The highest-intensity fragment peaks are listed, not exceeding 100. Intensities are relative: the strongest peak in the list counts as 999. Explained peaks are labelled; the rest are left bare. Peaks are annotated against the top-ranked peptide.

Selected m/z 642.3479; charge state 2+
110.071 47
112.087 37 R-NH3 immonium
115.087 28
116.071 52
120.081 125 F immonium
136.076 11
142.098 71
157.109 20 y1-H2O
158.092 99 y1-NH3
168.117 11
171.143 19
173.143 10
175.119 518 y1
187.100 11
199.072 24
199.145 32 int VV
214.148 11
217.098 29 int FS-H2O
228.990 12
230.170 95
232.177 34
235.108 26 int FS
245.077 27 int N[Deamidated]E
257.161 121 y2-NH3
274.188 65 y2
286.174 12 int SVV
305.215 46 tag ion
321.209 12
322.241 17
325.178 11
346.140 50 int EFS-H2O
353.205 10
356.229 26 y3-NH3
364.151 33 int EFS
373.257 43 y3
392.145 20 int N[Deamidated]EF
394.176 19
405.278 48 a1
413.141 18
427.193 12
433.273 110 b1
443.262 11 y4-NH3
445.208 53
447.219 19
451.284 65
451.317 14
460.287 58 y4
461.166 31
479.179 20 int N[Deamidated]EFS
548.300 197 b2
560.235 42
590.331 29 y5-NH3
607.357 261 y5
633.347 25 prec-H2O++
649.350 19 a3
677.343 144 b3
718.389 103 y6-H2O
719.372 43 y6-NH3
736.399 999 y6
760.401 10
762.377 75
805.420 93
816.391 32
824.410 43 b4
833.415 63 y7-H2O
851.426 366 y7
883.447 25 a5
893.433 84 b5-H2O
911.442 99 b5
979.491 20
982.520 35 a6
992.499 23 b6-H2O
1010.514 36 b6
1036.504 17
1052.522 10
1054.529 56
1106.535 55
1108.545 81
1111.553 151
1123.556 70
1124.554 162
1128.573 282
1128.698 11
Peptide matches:
1. [TMTpro]-QN[Deamidated]EFSVVR 99%
Modified residues: a TMTpro tag on the N-terminus and deamidation on N2 | Cleavages seen: 7 of 7 | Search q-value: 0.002 | Observed mass: 1282.681 Da | Order taken from the database: none

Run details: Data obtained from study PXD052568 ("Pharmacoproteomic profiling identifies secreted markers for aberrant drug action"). Organism(s): Homo sapiens. Secretome or cell samples prepared by SP3 with trypsin/LysC digestion, TMT or TMTpro labelling, and high-pH reversed-phase fractionation. Nano-LC C18 (50 cm) separation, data-dependent HCD on Q Exactive or Orbitrap Fusion Lumos. Sample details: strain: HepaRG. Protease: trypsin.